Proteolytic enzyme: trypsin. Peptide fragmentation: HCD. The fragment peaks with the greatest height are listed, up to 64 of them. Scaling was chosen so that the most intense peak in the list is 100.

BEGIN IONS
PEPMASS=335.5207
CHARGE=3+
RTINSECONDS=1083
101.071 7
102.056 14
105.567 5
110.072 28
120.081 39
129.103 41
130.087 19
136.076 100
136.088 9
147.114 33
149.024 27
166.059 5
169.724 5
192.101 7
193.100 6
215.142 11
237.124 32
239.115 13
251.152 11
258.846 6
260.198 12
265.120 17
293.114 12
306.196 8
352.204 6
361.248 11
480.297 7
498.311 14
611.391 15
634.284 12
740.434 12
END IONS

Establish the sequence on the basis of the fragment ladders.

The precursor, m/z 335.5207 with charge state 3+, has neutral mass 1003.540 Da.

y series read C-terminus first; origin at water plus a proton (19.018):
y1 147.114: +128.096 = K
y2 260.198: +113.084 = L/I
y3 361.248: +101.050 = T
y4 498.311: +137.063 = H
y5 611.391: +113.080 = L/I
y6 740.434: +129.043 = E
MH+ minus the last y ion: 264.11 = tentatively T + Y, order unknown

Reading, N- to C-terminus: [gap 264.11]ELHTLK (unresolved stretches are given as masses). Any L could be I.

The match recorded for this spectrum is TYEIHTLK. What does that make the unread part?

264.11: TY, 264.111 by calculation
The whole peptide comes to 1003.534 Da, against 1003.540 measured.

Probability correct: 99%
Assignments: 102.056 (immonium E), 110.072 (immonium H), 129.103 (y1-H2O+), 130.087 (y1-NH3+), 136.076 (immonium Y), 147.114 (y1+), 215.142 (int(TL)), 237.124 (a2+), 239.115 (int(HT)), 251.152 (int(IH)), 260.198 (y2+), 265.120 (b2+), 293.114 (int(YE)), 306.196 (y5++), 361.248 (y3+), 480.297 (y4-H2O+), 498.311 (y4+), 611.391 (y5+), 740.434 (y6+)